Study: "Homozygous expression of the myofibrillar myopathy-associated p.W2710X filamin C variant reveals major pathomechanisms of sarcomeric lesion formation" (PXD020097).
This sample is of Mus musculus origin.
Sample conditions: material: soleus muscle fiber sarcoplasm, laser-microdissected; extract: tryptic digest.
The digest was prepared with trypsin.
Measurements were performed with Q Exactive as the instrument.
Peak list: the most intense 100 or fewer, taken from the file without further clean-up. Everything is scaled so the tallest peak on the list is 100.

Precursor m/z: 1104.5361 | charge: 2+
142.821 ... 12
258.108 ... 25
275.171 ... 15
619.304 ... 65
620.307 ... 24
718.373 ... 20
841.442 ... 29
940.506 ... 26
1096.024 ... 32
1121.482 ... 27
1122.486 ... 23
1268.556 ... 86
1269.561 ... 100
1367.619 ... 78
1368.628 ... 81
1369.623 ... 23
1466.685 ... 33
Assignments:
275.171: y3
619.304: y6
718.373: y7
1121.482: y10
1268.556: y11
1367.619: y12
1466.685: y13
841.442: b7
940.506: b8
1096.024: p-NH3++
258.108: internal-EQ
620.307: y6 isotope
1122.486: y10 isotope
1269.561: y11 isotope
1368.628: y12 isotope
1369.623: y12 2nd isotope
Proposed peptide: VKEQQEVVFNC(+57.02)EVNTEGAK
Est. probability: 0.90
Lower-ranked matches: -
Monoisotopic mass: 2207.0528 Da | Precursor mass error: +2.2 ppm | Explained intensity: 98% | Backbone bonds with an ion: 7 of 18 | Neutral mass: 2207.058 Da